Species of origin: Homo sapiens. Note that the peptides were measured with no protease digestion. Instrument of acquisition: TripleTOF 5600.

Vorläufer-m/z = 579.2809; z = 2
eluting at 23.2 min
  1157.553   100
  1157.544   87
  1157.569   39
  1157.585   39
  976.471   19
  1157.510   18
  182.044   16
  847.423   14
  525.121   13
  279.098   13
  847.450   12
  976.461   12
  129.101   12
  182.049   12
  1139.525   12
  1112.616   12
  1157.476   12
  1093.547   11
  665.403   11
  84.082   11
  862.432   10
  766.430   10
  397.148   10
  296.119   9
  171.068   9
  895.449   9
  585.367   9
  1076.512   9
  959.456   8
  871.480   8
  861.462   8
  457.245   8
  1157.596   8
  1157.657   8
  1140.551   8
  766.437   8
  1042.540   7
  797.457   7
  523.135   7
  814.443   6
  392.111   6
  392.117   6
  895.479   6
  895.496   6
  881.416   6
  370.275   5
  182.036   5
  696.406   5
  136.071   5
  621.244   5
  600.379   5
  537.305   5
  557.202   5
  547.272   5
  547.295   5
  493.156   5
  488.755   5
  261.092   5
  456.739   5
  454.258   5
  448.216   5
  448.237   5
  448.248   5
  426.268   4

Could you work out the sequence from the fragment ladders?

Taking the precursor at m/z 579.2809 with its charge of 2+, we get a neutral mass of 1156.547 Da.

y fragments, read from the C-terminus, starting with one water and one proton (19.018):
y2 296.119: +277.101 = possibly N + Y
y4 537.305: +241.186 = possibly K + L/I
y5 665.403: +128.098 = K
y6 766.437: +101.034 = T
y7 895.496: +129.059 = E
y8 1042.540: +147.044 = M(+15.99)
From the last y ion to the whole peptide (MH+): 115.01 = D

b ladder (N-terminus first), start = proton (1.007):
b 392.111: +391.104 = a gap of unknown composition
b 493.156: +101.045 = T
b 621.244: +128.088 = K
b 862.432: +241.188 = possibly K + L/I
b 976.471: +114.039 = N
Last b ion to MH+ minus water: 163.07 = Y

Combined: DM[+15.9949]ETK{241.188}NY. These steps give only the mass of each gap.

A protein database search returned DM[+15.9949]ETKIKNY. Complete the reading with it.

241.188: IK, 241.179 by calculation
The peptide's calculated mass is 1156.543 Da.

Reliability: 0.99
Ion assignments: 1157.54 = prec, 976.47 = b8, 279.10 = y2-NH3, 665.40 = y5, 84.08 = immonium K-NH3, 862.43 = b7, 296.12 = y2, 959.46 = b8-NH3, 766.44 = y6, 1042.54 = y8, 392.11 = b3, 895.50 = y7, 621.24 = b5, 537.31 = y4, 493.16 = b4, 448.25 = y7++